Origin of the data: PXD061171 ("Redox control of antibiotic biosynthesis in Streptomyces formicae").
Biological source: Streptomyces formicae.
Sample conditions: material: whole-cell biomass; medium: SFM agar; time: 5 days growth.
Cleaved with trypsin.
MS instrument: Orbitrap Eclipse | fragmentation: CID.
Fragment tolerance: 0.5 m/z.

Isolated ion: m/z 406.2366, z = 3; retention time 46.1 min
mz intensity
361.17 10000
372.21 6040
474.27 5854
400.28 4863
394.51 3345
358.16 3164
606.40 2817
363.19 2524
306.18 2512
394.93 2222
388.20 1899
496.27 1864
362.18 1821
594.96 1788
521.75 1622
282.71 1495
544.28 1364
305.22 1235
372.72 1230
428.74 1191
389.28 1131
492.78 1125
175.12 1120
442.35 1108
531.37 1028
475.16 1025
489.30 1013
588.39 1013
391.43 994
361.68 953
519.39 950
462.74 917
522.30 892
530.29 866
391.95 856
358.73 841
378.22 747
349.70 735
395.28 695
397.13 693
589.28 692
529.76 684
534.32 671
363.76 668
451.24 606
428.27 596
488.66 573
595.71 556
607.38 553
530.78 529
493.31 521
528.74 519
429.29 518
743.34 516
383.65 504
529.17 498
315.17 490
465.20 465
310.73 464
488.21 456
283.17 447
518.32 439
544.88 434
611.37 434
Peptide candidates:
- (tmtpro)-LTSHIADR [99%]
PTMs: a TMTpro tag on the N-terminus; Monoisotopic mass: 1215.6896 Da; Backbone bonds with an ion: 5 of 7; From protein: Trehalose-6-phosphate phosphatase (KY5_7210, A0A291QKY6); Observed mass: 1215.688 Da
Peaks accounted for:
mz,ion
361.17,y3
372.21,b4++
474.27,y4
606.40,b3
306.18,y5++
521.75,b7++
428.74,b5++
175.12,y1
475.16,y4 M+1
588.39,b3-H2O
519.39,b2
349.70,y6++
607.38,b3 M+1
743.34,b4
611.37,y5